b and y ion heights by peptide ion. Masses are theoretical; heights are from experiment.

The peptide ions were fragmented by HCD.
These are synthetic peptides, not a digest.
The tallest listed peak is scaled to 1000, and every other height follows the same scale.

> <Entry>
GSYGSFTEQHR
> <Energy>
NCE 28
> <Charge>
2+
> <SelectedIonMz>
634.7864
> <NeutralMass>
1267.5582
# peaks
1. 145.061 112 b2
2. 175.119 254 y1
3. 308.124 111 b3
4. 312.178 247 y2
5. 335.667 29 y5++
6. 365.146 125 b4
7. 409.201 100 y6++
8. 440.236 255 y3
9. 452.178 100 b5
10. 452.717 206 y7++
11. 481.228 646 y8++
12. 562.760 1000 y9++
13. 569.279 260 y4
14. 606.276 258 y10++
15. 670.327 758 y5
16. 817.395 620 y6
17. 904.427 426 y7
18. 961.449 765 y8
19. 1124.512 74 y9

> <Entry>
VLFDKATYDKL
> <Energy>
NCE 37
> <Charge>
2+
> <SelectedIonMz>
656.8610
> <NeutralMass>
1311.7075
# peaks
1. 132.102 214 y1
2. 213.160 1000 b2
3. 260.197 599 y2
4. 375.224 261 y3
5. 538.287 207 y4
6. 603.350 192 b5
7. 639.335 473 y5
8. 674.387 160 b6
9. 710.372 261 y6
10. 838.467 374 y7
11. 953.494 257 y8
12. 1100.562 792 y9
13. 1213.646 189 y10

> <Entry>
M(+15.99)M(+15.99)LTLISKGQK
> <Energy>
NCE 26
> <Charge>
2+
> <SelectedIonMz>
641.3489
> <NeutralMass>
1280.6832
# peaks
1. 147.113 134 y1
2. 295.078 770 b2
3. 332.193 264 y3
4. 408.162 394 b3
5. 460.288 162 y4
6. 509.210 205 b4
7. 547.320 609 y5
8. 622.294 57 b5
9. 660.404 493 y6
10. 735.378 181 b6
11. 773.488 363 y7
12. 874.536 1000 y8
13. 987.620 777 y9
14. 1134.655 49 y10
15. 1135.585 77 b10

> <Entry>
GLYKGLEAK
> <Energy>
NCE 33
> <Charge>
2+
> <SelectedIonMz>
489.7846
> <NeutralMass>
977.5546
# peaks
1. 147.113 849 y1
2. 171.113 282 b2
3. 218.150 550 y2
4. 323.200 76 y6++
5. 334.176 53 b3
6. 347.193 141 y3
7. 404.732 392 y7++
8. 460.277 51 y4
9. 461.274 205 y8++
10. 462.271 89 b4
11. 517.298 1000 y5
12. 519.293 67 b5
13. 632.377 155 b6
14. 645.393 597 y6
15. 761.419 274 b7
16. 808.456 581 y7
17. 832.456 152 b8

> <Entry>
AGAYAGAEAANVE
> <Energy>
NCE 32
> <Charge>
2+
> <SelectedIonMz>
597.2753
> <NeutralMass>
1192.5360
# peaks
1. 129.066 128 b2
2. 148.060 1000 y1
3. 200.103 283 b3
4. 247.129 431 y2
5. 361.172 63 y3
6. 363.166 211 b4
7. 432.209 27 y4
8. 434.203 193 b5
9. 491.225 114 b6
10. 562.262 170 b7
11. 632.289 18 y6
12. 691.305 245 b8
13. 762.342 328 b9
14. 833.379 225 b10
15. 947.422 206 b11
16. 1046.490 75 b12

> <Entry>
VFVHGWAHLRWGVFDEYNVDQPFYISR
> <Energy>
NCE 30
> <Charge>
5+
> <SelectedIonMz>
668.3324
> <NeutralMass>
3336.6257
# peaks
1. 175.119 103 y1
2. 247.144 150 b2
3. 262.151 111 y2
4. 346.213 20 b3
5. 375.235 167 y3
6. 391.713 288 y6++
7. 467.738 13 b8++
8. 483.271 61 b4
9. 515.946 7 b13+++
10. 524.280 10 b9++
11. 538.298 447 y4
12. 540.293 52 b5
13. 602.330 23 b10++
14. 603.311 208 b15+++
15. 646.325 283 b16+++
16. 685.367 332 y5
17. 695.370 31 b11++
18. 700.680 40 b17+++
19. 701.344 47 y11++
20. 723.881 60 b12++
21. 726.372 40 b6
22. 738.694 129 b18+++
23. 773.415 103 b13++
24. 782.420 1000 y6
25. 797.409 75 b7
26. 846.949 82 b14++
27. 904.463 223 b15++
28. 910.478 121 y7
29. 934.468 26 b8
30. 968.984 469 b16++
31. 1025.505 95 y8
32. 1047.552 13 b9
33. 1050.516 148 b17++
34. 1107.537 167 b18++
35. 1214.585 27 b20++

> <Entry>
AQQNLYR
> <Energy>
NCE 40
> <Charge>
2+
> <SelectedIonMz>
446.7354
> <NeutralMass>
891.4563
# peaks
1. 175.119 1000 y1
2. 200.103 42 b2
3. 328.162 235 b3
4. 451.266 24 y3
5. 565.309 675 y4
6. 718.352 196 b6